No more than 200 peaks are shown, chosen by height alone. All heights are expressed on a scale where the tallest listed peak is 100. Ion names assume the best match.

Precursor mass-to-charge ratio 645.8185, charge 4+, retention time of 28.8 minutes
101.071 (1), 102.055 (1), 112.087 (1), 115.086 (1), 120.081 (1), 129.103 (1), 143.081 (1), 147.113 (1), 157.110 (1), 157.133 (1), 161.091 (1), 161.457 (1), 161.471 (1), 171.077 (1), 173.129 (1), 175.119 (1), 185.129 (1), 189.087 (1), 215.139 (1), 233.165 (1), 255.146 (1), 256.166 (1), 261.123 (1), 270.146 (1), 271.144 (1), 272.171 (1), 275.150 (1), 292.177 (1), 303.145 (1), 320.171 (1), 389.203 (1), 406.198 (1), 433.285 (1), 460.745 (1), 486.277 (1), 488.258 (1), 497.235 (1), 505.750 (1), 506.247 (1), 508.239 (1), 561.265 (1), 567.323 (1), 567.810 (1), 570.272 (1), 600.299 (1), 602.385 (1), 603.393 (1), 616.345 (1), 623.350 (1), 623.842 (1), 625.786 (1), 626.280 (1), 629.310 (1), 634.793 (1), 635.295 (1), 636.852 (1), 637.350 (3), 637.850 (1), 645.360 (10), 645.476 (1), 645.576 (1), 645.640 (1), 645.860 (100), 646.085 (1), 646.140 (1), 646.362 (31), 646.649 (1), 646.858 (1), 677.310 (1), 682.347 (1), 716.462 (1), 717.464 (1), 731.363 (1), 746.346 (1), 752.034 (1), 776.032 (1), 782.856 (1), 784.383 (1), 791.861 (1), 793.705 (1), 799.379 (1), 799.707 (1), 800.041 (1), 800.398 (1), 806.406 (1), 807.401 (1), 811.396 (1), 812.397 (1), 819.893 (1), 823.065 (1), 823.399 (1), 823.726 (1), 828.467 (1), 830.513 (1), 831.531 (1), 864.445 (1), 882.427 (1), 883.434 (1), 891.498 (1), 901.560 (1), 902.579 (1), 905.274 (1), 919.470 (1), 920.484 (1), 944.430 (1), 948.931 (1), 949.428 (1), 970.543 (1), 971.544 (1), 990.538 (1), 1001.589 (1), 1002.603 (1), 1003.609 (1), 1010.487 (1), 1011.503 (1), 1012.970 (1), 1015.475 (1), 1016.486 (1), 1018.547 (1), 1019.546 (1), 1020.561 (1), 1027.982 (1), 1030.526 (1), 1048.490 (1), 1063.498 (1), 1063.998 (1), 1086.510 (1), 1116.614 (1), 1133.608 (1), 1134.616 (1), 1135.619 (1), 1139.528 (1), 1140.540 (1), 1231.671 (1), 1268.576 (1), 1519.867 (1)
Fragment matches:
y1 175.12
y4 567.32
y5 682.35
y6 811.40
y6++ 406.20
y7 882.43
y8 1010.49
y8++ 505.75
y9 1139.53
y9++ 570.27
y10 1268.58
y10++ 634.79
y14++ 819.89
y16++ 948.93
y17++ 1012.97
y18++ 1063.50
y19+++ 752.03
y21+++ 799.38
y22+++ 823.07
b2 185.13
b3 256.17
b12++ 600.30
y1-H2O 157.11
y8-NH3++ 497.24
y9-H2O++ 561.27
y10-H2O++ 625.79
y10-NH3++ 626.28
a2 157.13
internal-DYTK 508.24
imm Q 101.07
imm E 102.06
imm R-NH3 112.09
y8++ isotope 506.25
y10++ isotope 635.30
y21+++ isotope 799.71
y21+++ 2nd isotope 800.04
y6 isotope 812.40
y22+++ isotope 823.40
y7 isotope 883.43
y16++ isotope 949.43
y18++ isotope 1064.00
y9 isotope 1140.54
Ranked matches:
1. IAAAQTKEEADAIEEQAEDYTKR, firm
Modified residues: none
Elemental formula: C108H174N30O43
Calculated mass: 2579.2351 Da
Intensity explained: 7%
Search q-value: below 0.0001
Taxon: Cellulophaga lytica
Observed mass: 2579.245 Da
Order not shown by the fragments: A10-A12, Y20-K22

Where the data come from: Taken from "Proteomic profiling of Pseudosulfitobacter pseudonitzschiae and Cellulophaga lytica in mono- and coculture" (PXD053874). Species in the dataset: Cellulophaga lytica and Pseudosulfitobacter pseudonitzschiae. Recorded for this sample: material: cells from agar colonies; medium: RMAR agar (1.2% agar). Digestion enzyme: trypsin. Instrument: Orbitrap Exploris 480, HCD.